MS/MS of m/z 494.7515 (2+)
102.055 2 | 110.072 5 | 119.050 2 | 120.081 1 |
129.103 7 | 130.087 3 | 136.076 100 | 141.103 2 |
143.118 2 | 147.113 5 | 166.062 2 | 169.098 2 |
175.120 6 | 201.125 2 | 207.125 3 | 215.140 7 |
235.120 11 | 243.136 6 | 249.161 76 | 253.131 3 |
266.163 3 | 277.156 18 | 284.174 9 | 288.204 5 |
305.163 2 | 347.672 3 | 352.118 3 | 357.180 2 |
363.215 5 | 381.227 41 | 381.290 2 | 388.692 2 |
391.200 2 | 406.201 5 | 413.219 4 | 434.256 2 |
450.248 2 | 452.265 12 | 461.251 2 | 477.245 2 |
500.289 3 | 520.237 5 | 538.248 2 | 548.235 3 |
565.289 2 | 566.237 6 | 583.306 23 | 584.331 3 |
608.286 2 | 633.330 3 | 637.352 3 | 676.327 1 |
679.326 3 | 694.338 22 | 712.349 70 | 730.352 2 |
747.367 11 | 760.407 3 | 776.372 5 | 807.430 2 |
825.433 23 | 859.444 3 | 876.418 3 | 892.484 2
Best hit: YLEMAPHK
Estimated confidence: confident
Modifications: none; Elemental formula: C45H69N11O12S; Calculated mass: 987.4848 Da; Precursor error: +3.7 ppm; Share of listed intensity explained: 82%; Bonds covered: 7 of 7; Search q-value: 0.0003; Source protein: Membrane protein insertase YidC (yidC, A0A4V0YQM7); Position in protein: 305-312; Precursor neutral mass: 987.488 Da; Stretches of unproven order: none
Annotated peaks: 102.055: E immonium, 110.072: H immonium, 129.103: y1-H2O, 130.087: y1-NH3, 136.076: Y immonium, 141.103: internal AP-CO, 147.113: y1, 169.098: internal AP, 207.125: internal PH-CO, 215.140: internal LE-CO, 235.120: internal PH, 243.136: internal LE, 249.161: a2, 266.163: y2-H2O, 277.156: b2, 284.174: y2, 347.672: y6-H2O^2, 363.215: y3-H2O, 381.227: y3, 406.201: b3, 413.219: y7^2, 434.256: y4-H2O, 452.265: y4, 583.306: y5, 694.338: y6-H2O, 712.349: y6, 807.430: y7-H2O, 825.433: y7

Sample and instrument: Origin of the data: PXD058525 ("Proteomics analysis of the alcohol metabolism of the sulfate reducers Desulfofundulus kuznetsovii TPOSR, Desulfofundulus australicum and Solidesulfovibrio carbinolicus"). Sample details: material: cells; genotype: wild type; treatment: electron donor: methanol; dose: 20 mM; medium: sulfate basal medium with cobalt and vitamin B12; time: mid-exponential phase. Proteins were digested with trypsin. The peptide ions were fragmented by HCD; the mass spectrometer was Orbitrap Exploris 480.